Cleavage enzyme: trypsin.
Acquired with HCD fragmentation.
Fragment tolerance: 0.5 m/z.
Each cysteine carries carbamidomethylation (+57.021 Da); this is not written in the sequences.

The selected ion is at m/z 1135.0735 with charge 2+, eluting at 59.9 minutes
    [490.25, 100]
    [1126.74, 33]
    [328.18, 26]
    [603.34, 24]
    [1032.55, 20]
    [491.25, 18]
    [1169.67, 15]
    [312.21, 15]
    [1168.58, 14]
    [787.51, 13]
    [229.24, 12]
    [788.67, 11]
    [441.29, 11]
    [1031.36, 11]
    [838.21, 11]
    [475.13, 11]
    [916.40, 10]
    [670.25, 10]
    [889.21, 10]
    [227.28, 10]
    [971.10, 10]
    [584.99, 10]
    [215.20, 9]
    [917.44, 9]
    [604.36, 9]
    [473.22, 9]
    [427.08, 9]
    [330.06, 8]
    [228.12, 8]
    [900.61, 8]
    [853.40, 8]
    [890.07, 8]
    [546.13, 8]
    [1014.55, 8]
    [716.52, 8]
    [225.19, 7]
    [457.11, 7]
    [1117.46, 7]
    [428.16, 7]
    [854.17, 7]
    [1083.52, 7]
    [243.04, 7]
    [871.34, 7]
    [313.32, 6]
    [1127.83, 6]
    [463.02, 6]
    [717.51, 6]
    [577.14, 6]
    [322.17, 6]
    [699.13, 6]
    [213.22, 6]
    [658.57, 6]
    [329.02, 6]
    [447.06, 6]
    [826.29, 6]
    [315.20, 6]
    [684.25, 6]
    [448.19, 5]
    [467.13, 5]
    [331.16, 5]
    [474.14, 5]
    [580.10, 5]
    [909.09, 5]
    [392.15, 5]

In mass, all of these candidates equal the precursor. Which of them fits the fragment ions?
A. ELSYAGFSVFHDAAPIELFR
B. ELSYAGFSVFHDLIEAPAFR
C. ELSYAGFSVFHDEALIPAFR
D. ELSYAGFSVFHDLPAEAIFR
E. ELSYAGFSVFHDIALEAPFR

ELSYAGFSVFHDEALIPAFR, listed as C. Matched b and y ions by option: 11 for A, 12 for B, 15 for C, 11 for D and 13 for E.

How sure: almost certain
Matched peaks: 322.17 is y2 | 490.25 is y4 | 603.34 is y5 | 716.52 is y6 | 787.51 is y7 | 916.40 is y8 | 1168.58 is y10 | 584.99 is y10++ | 853.40 is y15++ | 889.21 is y16++ | 243.04 is b2 | 330.06 is b3 | 473.22 is y4-NH3 | 225.19 is b2-H2O | 312.21 is b3-H2O | 475.13 is b4-H2O | 1083.52 is b10-H2O | 215.20 is a2 | 491.25 is y4 iso1 | 604.36 is y5 iso1